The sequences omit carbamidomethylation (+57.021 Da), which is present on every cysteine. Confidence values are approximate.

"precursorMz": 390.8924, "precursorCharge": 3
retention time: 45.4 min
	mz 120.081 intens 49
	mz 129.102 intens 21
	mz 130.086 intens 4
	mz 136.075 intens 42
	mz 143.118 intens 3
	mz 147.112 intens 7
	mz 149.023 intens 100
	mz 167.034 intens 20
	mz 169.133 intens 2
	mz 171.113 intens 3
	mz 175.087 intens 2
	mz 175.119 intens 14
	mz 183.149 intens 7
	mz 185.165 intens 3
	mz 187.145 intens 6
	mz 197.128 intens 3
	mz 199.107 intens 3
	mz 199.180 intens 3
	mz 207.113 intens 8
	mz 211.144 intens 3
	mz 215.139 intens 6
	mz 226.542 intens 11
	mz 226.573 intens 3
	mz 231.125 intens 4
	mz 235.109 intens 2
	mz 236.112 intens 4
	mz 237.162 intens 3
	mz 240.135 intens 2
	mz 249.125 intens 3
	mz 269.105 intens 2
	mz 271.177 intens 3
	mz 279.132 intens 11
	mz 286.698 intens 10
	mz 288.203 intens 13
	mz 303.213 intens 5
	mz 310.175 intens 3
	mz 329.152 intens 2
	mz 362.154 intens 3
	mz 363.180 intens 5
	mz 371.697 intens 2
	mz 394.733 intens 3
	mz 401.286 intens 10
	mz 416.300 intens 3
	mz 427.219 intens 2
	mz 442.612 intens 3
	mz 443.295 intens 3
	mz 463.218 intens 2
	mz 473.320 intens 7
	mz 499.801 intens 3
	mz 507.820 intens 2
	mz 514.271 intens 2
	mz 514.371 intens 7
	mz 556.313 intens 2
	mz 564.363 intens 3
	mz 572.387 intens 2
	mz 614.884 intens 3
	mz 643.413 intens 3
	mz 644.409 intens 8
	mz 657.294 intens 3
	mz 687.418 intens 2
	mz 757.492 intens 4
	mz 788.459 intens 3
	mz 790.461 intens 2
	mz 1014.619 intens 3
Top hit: DKHFELIIR
Conf.: confident, 99%
Mass error: -0.3 ppm; Matched intensity: 22%; Bonds covered: 5 of 8; Taxon: Fervidobacterium pennivorans; Residues whose order the peaks leave open: D1-F4
Peak identities:
120.08,immonium F
175.12,y1
288.20,y2
401.29,y3
514.37,y4
363.18,b3-H2O
271.18,y2-NH3
657.29,b5
643.41,y5
329.15,b5^2+

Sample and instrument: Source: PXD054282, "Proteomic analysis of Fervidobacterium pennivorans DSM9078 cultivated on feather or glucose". Organism: Fervidobacterium pennivorans DSM 9078. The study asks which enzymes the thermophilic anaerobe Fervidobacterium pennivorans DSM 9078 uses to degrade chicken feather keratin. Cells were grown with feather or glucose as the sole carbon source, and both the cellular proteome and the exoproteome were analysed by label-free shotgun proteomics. The sample was digested using trypsin. Spectra from Orbitrap Exploris 480.